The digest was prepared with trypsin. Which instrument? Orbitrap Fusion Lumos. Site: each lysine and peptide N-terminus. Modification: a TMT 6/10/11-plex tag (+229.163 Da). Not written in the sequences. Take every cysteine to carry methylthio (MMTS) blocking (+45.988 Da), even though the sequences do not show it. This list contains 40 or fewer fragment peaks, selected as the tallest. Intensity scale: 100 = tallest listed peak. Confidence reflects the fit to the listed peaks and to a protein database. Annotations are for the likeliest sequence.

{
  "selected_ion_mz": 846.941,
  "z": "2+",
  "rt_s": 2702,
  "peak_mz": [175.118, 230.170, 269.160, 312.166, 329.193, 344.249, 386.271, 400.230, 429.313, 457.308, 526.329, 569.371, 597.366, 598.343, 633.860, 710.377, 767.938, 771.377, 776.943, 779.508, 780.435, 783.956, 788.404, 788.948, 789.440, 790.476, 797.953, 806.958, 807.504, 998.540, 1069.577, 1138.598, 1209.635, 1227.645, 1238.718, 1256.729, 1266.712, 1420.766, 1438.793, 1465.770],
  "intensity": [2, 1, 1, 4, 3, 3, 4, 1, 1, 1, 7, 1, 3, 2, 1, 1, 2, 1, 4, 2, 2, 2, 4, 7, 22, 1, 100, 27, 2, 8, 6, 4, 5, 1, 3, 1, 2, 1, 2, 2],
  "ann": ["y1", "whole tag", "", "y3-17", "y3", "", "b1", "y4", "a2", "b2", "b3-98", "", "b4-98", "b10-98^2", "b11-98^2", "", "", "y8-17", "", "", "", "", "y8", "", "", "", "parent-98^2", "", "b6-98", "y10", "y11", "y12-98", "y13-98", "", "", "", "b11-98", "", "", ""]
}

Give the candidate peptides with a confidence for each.
* RAS[+79.9663]APLPGFSAPGR	firm, 99%

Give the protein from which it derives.
Heat shock protein beta-6 (Hspb6, Q5EBG6), residues 14 to 27.